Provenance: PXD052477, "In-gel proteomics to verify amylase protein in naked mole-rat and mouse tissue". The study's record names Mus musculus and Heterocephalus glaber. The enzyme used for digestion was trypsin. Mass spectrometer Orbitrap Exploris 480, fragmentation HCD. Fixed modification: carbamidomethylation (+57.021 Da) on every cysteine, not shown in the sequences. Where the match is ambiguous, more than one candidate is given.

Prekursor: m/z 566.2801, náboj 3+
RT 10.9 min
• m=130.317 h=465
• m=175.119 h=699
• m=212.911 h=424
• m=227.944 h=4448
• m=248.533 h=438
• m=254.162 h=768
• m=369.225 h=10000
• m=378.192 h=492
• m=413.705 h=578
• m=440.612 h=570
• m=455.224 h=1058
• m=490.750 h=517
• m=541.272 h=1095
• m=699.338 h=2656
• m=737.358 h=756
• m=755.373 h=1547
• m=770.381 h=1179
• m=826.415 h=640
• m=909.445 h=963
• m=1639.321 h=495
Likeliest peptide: RPKEEDATAGTGDPPR - 99%
Chemical formula: C69H113N23O27
Calculated monoisotopic mass: 1695.8176 Da
Precursor mass error: +0.5 ppm
Matched intensity: 77%
Cleavages seen: 8 of 15
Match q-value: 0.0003
Protein: Ubiquitin carboxyl-terminal hydrolase (USP5, G5CAR4)
Position in protein: 78-93
Species: Heterocephalus glaber
Precursor neutral mass: 1695.818 Da
Interpreted peaks: y1 175.119, b2 254.162, y3 369.225, b6^2+ 378.192, b7^2+ 413.705, b8-18^2+ 455.224, b9-18^2+ 490.750, y5 541.272, y7 699.338, b6-18 737.358, b6 755.373, y8 770.381, b7 826.415, b8-18 909.445